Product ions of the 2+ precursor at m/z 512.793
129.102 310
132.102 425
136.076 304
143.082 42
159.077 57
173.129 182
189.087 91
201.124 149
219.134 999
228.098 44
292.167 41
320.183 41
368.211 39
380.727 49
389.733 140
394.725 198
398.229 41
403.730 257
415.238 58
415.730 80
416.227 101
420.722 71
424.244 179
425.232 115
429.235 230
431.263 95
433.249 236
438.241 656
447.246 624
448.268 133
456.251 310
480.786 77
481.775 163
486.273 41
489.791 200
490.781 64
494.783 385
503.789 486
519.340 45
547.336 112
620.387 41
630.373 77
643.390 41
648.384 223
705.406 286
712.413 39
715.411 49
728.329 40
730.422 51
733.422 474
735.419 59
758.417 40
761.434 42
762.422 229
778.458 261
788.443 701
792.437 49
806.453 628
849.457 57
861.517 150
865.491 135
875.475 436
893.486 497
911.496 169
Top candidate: YKRVTGTSL
ID confidence: firm, 99%
Elemental formula: C45H77N13O14
Intensity explained: 69%
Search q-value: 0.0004
Precursor neutral mass: 1023.571 Da
Residues the ladder does not order: none
Ions assigned: y1 132.102; y2 219.134; y3 320.183; y7 733.422; y8 861.517; y8 2+ 431.263; b2 292.167; b3 448.268; b4 547.336; b5 648.384; b6 705.406; b7 806.453; b7 2+ 403.730; b8 893.486; b8 2+ 447.246; y2-H2O 201.124; y7-H2O 715.411; b5-H2O 630.373; b7-H2O 788.443; b7-H2O 2+ 394.725; b8-H2O 875.475; b8-H2O 2+ 438.241; a4 519.340; a5 620.387; a7 778.458; a8 865.491; parent-H2O 2+ 503.789; int TG 159.077; int TS 189.087; immonium Y 136.076

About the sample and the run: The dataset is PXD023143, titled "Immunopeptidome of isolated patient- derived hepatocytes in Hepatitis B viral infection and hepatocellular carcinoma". Taxon: Homo sapiens. Conditions of this sample: extract: HLA-I bound peptides (immunoprecipitation). Digestion enzyme: none used. Mass spectrometer Orbitrap Fusion Lumos, fragmentation HCD.